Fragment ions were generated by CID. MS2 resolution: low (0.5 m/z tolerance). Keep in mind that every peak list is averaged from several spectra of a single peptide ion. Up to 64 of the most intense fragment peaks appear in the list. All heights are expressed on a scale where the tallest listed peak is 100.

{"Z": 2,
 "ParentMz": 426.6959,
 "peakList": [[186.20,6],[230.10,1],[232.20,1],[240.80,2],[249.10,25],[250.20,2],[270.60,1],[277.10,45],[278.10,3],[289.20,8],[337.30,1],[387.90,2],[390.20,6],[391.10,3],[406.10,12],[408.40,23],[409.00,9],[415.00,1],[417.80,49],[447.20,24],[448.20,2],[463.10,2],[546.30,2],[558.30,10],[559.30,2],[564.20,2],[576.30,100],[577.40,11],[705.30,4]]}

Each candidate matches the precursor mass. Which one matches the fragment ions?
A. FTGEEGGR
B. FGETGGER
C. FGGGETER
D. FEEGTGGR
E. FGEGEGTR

D, that is, FEEGTGGR. Count the b and y ions that match: 6 for A, 2 for B, 2 for C, 10 for D and 3 for E.

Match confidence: high
Fragment assignments: 249.10 (a2); 277.10 (b2); 289.20 (y3); 390.20 (y4); 406.10 (b3); 417.80 (p-H2O(2+)); 447.20 (y5); 448.20 (y5+i); 463.10 (b4); 546.30 (b5-H2O); 558.30 (y6-H2O); 564.20 (b5); 576.30 (y6); 577.40 (y6+i); 705.30 (y7)